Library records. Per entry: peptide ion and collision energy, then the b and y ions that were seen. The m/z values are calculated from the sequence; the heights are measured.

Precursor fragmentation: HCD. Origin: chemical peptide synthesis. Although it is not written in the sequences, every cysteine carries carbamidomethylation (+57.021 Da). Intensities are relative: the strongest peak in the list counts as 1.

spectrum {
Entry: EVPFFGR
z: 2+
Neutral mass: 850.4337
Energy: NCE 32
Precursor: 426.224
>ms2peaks
175.119,0.08 "y(1)"
229.118,0.06 "b(2)"
232.140,0.09 "y(2)"
263.642,0.01 "y(4)(2+)"
312.169,0.53 "y(5)(2+)"
379.209,0.61 "y(3)"
526.277,0.80 "y(4)"
623.330,1.00 "y(5)"
}

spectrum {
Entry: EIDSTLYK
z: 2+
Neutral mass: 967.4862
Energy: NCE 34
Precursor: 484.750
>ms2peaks
147.113,0.42 "y(1)"
243.134,0.04 "b(2)"
310.176,1.00 "y(2)"
423.260,0.28 "y(3)"
524.308,0.27 "y(4)"
611.340,0.45 "y(5)"
726.367,0.99 "y(6)"
839.451,0.03 "y(7)"
}

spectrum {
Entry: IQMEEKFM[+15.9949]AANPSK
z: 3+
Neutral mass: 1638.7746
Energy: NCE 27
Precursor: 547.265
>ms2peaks
147.113,0.03 "y(1)"
234.145,0.01 "y(2)"
242.150,0.27 "b(2)"
331.198,0.08 "y(3)"
367.679,0.01 "y(7)(2+)"
373.190,0.01 "b(3)"
441.213,0.01 "y(8)(2+)"
445.241,0.03 "y(4)"
453.723,0.01 "b(7)(2+)"
505.260,0.05 "y(9)(2+)"
516.278,0.02 "y(5)"
569.782,0.10 "y(10)(2+)"
587.315,0.06 "y(6)"
634.303,0.13 "y(11)(2+)"
655.299,0.01 "b(11)(2+)"
699.823,1.00 "y(12)(2+)"
734.350,0.03 "y(7)"
763.853,0.16 "y(13)(2+)"
881.419,0.05 "y(8)"
906.439,0.01 "b(7)"
1009.514,0.01 "y(9)"
1138.556,0.01 "y(10)"
1267.599,0.01 "y(11)"
}